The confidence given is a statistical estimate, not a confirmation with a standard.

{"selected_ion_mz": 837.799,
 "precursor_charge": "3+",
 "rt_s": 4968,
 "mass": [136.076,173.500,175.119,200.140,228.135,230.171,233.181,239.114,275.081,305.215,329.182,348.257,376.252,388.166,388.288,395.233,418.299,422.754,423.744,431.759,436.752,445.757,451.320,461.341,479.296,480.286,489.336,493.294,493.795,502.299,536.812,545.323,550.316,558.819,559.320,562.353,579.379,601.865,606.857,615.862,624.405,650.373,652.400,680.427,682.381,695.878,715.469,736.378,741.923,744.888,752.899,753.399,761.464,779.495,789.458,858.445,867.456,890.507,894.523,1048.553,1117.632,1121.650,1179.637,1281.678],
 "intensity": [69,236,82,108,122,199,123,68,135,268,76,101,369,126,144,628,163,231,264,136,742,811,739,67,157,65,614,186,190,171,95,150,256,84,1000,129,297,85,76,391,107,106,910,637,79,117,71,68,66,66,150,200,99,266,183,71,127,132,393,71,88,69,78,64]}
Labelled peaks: 451.320 is y1 +K(+304.21); 579.379 is y2 +Q; 680.427 is y3 +T; 779.495 is y4 +V; 894.523 is y5 +D; 1121.650 is y7 +NI; 1281.678 is y8 +C(+57.02); 376.252 is b1 +(+304.21)-A; 489.336 is b2 +I; 652.400 is b3 +Y; 789.458 is b4 +H; 395.233 is b4²⁺; 890.507 is b5 +T; 445.757 is b5²⁺; 502.299 is b6²⁺ +L; 1117.632 is b7 +N; 559.320 is b7²⁺; 615.862 is b8²⁺ +L; 695.878 is b9²⁺ +C(+57.02); 752.899 is b10²⁺ +N; 562.353 is y2-NH3; 436.752 is b5-H2O²⁺; 493.294 is b6-H2O²⁺; 550.316 is b7-H2O²⁺; 606.857 is b8-H2O²⁺; 858.445 is b12-NH3²⁺; 348.257 is a1; 461.341 is a2; 624.405 is a3; 761.464 is a4; 200.140 is internal-LN-CO; 228.135 is internal-LN; 239.114 is internal-HT; 275.081 is internal-C(+57.02)N; 329.182 is internal-TLN; 388.166 is internal-NLC(+57.02); 136.076 is immonium Y; 305.215 is whole tag; 493.795 is b6-H2O²⁺ 13C; 753.399 is b10²⁺ 13C
Proposed peptide: (+304.21)-AIYHTLNLC(+57.02)NIDVTQK(+304.21) (almost certain, 99%)
Calculated monoisotopic mass: 2510.3812 Da
Bond coverage: 15 of 15
Organism: Rattus norvegicus
Measured neutral mass: 2510.375 Da
Stretches of unproven order: none

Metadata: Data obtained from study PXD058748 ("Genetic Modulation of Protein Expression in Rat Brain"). The origin of the sample is Rattus norvegicus. Conditions of this sample: material: whole brain. Protein cleavage by trypsin. Instrument and fragmentation method: Orbitrap Fusion, HCD.